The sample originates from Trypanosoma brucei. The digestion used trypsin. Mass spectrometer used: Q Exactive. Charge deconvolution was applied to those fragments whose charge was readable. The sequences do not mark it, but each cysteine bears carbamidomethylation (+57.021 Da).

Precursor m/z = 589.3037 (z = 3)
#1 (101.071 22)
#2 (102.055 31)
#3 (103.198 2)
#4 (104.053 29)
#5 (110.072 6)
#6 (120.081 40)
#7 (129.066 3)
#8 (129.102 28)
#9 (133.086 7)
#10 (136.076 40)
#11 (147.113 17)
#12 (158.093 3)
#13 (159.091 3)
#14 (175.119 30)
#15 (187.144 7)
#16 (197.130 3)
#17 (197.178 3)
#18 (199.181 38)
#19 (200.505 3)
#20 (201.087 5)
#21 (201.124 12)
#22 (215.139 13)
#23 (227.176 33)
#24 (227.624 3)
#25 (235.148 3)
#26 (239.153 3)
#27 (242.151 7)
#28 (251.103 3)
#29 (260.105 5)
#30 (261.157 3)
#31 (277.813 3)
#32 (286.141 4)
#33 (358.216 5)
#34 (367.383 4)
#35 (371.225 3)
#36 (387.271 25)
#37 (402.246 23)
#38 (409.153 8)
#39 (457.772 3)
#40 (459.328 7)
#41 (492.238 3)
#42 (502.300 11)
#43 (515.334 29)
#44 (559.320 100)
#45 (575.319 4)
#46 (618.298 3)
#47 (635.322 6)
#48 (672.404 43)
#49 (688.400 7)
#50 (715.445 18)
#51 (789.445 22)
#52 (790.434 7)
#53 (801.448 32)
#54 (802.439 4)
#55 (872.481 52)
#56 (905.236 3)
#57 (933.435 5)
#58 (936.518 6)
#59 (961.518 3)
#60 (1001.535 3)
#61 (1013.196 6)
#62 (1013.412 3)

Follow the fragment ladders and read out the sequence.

The precursor appears at m/z 589.3037 with charge 3+; its neutral mass is 1764.889 Da.

From a start of water plus a proton (19.018), the y ions read from the C-terminal end:
y1 175.119: +156.101 = R
y3 387.271: +212.152 = a gap, perhaps L/I + V
y4 502.300: +115.029 = D
y5 559.320: +57.020 = G
y6 672.404: +113.084 = L/I
y7 801.448: +129.044 = E
y8 872.481: +71.033 = A
Intact peptide (MH+) less the final y ion: 893.42 = a gap, left open

Start at 1.007 (a proton) and follow the b series from the N-terminus:
b2 227.176: +226.169 = maybe L/I + L/I
b3 358.216: +131.040 = M
b5 635.322: +277.106 = a gap, perhaps N + Y

b 635.322 plus y 872.481 differs from the neutral mass plus two protons by 259.10 = a gap, perhaps C(+57.02) + V, or M + Q

These singly charged ions give only part of the sequence: [gap 226.169]M[gap 277.106][gap 259.10]AELGD[gap 212.152]R. Read L as L or I.

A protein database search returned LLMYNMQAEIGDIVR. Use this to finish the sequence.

LL accounts for the 226.169 gap (calc. 226.168).
YN accounts for the 277.106 gap (calc. 277.106).
MQ accounts for the 259.10 gap (calc. 259.099).
IV accounts for the 212.152 gap (calc. 212.152).
Peptide mass: 1764.890 Da (calculated).

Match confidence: firm, 99%
Peak assignments: 101.071 is imm. Q | 102.055 is imm. E | 104.053 is imm. M | 136.076 is imm. Y | 158.093 is y1-17 | 175.119 is y1 | 199.181 is a2 | 201.087 is int. AE | 227.176 is b2 | 260.105 is int. MQ | 286.141 is int. IGD | 358.216 is b3 | 387.271 is y3 | 409.153 is int. MYN | 502.300 is y4 | 559.320 is y5 | 618.298 is b5-17 | 635.322 is b5 | 672.404 is y6 | 801.448 is y7 | 872.481 is y8